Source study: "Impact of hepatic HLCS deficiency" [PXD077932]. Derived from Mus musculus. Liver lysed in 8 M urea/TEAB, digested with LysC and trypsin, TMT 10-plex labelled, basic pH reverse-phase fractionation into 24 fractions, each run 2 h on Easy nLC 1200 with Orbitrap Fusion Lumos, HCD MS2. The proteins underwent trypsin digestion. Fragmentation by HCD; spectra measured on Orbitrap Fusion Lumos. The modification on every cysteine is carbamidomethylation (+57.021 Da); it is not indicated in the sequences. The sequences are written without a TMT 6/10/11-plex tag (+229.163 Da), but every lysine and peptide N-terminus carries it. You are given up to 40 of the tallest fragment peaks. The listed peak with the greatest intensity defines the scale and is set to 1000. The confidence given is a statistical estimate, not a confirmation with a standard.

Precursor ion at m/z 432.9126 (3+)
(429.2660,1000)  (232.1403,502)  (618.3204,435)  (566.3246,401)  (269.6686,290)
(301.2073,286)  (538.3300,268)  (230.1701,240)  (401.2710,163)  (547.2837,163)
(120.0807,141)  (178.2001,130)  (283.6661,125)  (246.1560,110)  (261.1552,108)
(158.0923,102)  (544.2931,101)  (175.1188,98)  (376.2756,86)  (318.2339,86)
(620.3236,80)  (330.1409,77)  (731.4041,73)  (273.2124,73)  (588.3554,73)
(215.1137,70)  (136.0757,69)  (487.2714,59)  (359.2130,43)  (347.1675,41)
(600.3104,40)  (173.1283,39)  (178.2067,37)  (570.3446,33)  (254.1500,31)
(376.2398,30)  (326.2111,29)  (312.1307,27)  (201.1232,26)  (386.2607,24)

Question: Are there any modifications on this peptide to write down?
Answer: No modifications to list.

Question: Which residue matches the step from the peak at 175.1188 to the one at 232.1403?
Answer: The observed gap, 57.0215, agrees with the residue mass of glycine (G), 57.0215.

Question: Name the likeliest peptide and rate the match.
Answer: AQHIASIDGR, 0.99

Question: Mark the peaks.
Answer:
mz,ion
158.0923,y1-NH3+
173.1283,internal-SI-CO
175.1188,y1+
201.1232,internal-SI
215.1137,y2-NH3+
230.1701,cleaved tag
232.1403,y2+
273.2124,a1+
283.6661,b3++
301.2073,b1+
330.1409,y3-NH3+
347.1675,y3+
401.2710,a2+
429.2660,b2+
538.3300,a3+
547.2837,y5+
566.3246,b3+
600.3104,y6-H2O+
618.3204,y6+
731.4041,y7+

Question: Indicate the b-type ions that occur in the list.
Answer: b1, b2 and b3.